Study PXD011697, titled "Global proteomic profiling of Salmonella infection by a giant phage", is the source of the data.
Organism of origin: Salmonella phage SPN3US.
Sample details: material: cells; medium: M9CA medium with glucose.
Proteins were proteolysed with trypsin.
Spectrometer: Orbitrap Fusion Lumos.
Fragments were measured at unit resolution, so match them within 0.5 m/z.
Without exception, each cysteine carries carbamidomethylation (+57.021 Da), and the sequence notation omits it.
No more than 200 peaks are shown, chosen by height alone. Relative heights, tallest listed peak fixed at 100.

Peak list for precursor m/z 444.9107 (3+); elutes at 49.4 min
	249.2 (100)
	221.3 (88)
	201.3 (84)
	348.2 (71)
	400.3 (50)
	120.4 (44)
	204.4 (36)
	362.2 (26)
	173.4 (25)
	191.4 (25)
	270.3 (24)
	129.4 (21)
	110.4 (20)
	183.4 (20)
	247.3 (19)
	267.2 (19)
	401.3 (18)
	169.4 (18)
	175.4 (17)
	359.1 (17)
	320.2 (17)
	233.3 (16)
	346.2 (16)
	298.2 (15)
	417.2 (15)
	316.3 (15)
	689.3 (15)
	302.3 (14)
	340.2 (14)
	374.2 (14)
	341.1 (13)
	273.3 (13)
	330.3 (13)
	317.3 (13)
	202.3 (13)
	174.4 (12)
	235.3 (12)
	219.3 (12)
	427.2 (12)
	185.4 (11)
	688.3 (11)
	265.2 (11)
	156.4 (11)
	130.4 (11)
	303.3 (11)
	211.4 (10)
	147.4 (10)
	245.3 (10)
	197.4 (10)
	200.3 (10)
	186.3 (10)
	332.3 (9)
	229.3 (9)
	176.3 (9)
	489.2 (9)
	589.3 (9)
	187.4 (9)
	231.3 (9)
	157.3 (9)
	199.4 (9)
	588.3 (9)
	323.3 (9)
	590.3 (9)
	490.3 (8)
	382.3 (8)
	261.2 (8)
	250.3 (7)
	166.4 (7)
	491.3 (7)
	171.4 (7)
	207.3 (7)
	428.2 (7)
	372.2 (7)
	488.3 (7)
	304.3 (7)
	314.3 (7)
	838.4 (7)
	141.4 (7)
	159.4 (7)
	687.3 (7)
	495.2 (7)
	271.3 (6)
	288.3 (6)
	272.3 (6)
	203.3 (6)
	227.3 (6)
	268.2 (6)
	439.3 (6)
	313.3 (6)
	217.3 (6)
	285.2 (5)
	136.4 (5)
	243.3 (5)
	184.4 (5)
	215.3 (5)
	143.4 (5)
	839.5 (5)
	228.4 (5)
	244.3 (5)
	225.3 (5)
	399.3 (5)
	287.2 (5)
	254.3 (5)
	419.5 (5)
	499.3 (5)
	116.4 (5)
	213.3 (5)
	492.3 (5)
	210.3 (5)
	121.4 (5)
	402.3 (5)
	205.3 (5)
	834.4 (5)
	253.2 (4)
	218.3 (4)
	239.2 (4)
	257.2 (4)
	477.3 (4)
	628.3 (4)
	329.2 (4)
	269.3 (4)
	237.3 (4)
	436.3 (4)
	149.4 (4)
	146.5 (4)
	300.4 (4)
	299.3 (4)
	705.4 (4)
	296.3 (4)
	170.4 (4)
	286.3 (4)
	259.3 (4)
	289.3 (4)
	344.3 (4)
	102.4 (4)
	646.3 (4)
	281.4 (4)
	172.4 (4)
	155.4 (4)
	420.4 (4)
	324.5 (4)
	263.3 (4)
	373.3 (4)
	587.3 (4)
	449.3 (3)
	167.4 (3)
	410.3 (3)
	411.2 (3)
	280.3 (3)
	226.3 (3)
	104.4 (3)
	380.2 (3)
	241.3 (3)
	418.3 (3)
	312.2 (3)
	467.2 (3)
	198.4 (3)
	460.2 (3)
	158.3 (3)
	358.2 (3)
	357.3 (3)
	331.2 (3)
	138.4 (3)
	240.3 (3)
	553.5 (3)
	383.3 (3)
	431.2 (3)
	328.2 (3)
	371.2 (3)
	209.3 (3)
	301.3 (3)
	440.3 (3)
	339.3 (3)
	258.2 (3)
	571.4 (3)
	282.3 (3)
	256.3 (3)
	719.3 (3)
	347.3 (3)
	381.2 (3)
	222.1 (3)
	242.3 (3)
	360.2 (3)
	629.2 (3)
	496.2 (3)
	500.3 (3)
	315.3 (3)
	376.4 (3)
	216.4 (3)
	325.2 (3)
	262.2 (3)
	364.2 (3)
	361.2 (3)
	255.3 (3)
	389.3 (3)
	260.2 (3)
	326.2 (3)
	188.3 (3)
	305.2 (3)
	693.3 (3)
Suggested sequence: DLEHPIEVPVGK (fairly high); else [Acetyl]-SAFTPASEVLLR (very low)
The fragments do not clearly separate these candidates.
Molecular formula: C60H97N15O19 | Calculated mass: 1331.7085 Da | Precursor mass error: +1.3 ppm | Matched intensity: 12% | Bonds covered: 5 of 11 | Order not shown by the fragments: D1-H4, P5-I6, P9-V10, G11-K12
Marked peaks for the leading candidate:
204.4  y2
400.3  y4
499.3  y5
495.2  b4
705.4  b6
834.4  b7
340.2  b3-H2O
201.3  a2
401.3  y4 13C
496.2  b4 13C